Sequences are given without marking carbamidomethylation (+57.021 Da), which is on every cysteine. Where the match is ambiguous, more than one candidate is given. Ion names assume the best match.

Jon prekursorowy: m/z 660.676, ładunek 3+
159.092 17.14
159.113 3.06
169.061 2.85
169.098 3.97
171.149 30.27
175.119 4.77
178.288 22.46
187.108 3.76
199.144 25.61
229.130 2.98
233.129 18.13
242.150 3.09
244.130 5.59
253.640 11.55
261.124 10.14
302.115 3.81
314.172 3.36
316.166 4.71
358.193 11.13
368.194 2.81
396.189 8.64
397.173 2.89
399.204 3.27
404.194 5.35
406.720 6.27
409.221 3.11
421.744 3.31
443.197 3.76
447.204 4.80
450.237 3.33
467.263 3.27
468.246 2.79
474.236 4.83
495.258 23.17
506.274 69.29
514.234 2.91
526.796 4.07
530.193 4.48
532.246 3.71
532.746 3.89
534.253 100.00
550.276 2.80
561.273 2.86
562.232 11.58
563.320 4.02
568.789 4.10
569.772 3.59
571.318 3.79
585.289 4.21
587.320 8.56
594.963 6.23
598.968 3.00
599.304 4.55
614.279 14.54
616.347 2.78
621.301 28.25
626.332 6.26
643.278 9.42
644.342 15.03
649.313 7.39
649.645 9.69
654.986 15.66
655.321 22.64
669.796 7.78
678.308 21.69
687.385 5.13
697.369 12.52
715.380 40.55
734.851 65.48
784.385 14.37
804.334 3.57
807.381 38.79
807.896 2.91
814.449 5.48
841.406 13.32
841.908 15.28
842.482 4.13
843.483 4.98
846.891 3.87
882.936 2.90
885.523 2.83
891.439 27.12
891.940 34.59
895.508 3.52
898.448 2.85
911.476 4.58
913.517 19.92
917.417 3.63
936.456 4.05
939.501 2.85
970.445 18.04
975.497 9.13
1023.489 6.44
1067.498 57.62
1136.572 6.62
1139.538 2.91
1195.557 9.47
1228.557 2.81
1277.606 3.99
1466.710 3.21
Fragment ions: 175.119 (y1 +R), 409.221 (y3 +YA), 506.274 (y4 +P), 253.640 (y4^2+), 621.301 (y5 +D), 807.381 (y6 +W), 404.194 (y6^2+), 970.445 (y7 +Y), 1067.498 (y8 +P), 534.253 (y8^2+), 569.772 (y9^2+ +A), 1195.557 (y10 +G), 1466.710 (y13 +TGL), 891.439 (y16^2+ +PAF), 199.144 (b2 +VV), 842.482 (b9), 913.517 (b10 +A), 229.130 (y2-NH3), 895.508 (b10-H2O), 171.149 (a2), 885.523 (a10), 169.098 (int(PA)), 233.129 (int(PY-CO)), 242.150 (int(LGA)), 261.124 (int(PY)), 302.115 (int(WD)), 316.166 (int(PAF)), 447.204 (int(PYW)), 474.236 (int(PAFTG)), 562.232 (int(PYWD)), 587.320 (int(PAFTGL)), 159.092 (imm(W)), 891.940 (y16^2+ M+1)
Suggested sequence: VVPAFTGLGAPYWDPYAR (secure)
Modified residues: none; Elemental formula: C96H134N22O24; Calculated mass: 1978.9941 Da; Intensity explained: 52%; Bonds covered: 11 of 17; Protein match: Glycerol kinase (glpK, P0A6F4); Position in protein: 345-362; Taxon: Escherichia coli; Precursor neutral mass: 1979.006 Da; Order not fixed by the main ion series: P3-F5, T6-L8, Y16-A17

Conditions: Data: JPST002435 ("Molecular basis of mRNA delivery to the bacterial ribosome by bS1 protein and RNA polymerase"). The biological material was derived from Escherichia coli. Experimental condition: fraction: peptide SEC fraction 10. Proteins were proteolysed with trypsin. Mass spectrometer Orbitrap Fusion Lumos, fragmentation HCD.